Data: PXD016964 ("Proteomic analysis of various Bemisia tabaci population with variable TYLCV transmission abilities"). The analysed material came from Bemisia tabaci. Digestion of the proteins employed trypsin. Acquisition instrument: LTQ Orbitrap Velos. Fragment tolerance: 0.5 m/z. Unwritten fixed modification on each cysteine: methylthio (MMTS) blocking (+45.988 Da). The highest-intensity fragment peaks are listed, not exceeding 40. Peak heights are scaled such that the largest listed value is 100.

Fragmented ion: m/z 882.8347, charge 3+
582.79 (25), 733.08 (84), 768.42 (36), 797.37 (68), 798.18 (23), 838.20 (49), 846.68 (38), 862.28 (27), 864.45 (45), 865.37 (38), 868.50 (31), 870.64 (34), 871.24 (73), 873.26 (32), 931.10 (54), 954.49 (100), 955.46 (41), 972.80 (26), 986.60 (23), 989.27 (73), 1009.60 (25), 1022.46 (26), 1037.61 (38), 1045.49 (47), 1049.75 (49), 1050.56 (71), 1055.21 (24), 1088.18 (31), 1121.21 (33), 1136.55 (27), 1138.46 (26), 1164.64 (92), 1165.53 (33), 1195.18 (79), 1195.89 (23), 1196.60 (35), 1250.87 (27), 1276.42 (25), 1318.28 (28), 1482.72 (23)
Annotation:
582.79,y11 2+
733.08,b17-H2O 2+
768.42,b9
838.20,b19-H2O 2+
931.10,b21 2+
954.49,y9
955.46,y9 isotope
989.27,y20 2+
1045.49,b23 2+
1136.55,b13
1164.64,y11
1165.53,y11 isotope
1250.87,b27 2+
1482.72,b17
Likeliest peptide: IVGLATGGVSPALMGTGPIPAVENLLAK (confidence 0.60)
Neutral mass: 2645.482 Da